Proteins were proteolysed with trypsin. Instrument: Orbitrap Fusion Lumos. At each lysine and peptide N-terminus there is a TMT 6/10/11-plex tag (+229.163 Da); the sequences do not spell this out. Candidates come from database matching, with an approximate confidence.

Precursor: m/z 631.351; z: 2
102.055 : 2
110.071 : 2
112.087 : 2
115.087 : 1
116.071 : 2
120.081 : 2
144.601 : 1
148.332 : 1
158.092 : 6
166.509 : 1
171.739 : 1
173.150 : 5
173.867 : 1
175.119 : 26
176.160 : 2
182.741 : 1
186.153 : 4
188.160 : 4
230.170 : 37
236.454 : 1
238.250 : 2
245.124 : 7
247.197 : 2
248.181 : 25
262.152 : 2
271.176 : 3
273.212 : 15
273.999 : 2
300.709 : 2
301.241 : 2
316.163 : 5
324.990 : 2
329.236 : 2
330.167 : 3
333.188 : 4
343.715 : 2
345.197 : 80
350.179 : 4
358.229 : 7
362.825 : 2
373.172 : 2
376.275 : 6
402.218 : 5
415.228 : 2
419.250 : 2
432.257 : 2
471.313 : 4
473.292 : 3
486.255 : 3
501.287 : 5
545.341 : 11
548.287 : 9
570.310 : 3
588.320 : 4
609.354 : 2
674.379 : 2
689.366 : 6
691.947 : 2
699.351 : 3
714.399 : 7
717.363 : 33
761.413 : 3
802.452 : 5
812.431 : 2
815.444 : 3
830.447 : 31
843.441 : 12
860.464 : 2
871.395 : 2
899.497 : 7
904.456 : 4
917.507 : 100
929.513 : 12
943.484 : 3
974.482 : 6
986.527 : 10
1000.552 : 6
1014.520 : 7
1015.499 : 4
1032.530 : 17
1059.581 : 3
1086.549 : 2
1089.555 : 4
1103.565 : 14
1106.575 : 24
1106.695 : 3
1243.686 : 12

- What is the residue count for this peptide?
  Number of residues: 10.

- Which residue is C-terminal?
  Arginine, symbol R.

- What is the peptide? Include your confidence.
  N(deam)GVSELVASR
Confidence: 99%

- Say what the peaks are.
  Imm-E 102.055
Imm-R-NH3 112.087
y1-NH3+ 158.092
y1+ 175.119
tag ion 230.170
y2-NH3+ 245.124
y2+ 262.152
y3-NH3+ 316.163
SEL internal 330.167
y3+ 333.188
b1+ 345.197
GVSE internal 373.172
b2+ 402.218
y4-NH3+ 415.228
y4+ 432.257
a3+ 473.292
b3+ 501.287
y5+ 545.341
b4-H2O+ 570.310
b4+ 588.320
y6+ 674.379
a5+ 689.366
b5-H2O+ 699.351
b5+ 717.363
y7+ 761.413
a6+ 802.452
b6-H2O+ 812.431
b6+ 830.447
y9-H2O+ 899.497
y9+ 917.507
b7+ 929.513
b8+ 1000.552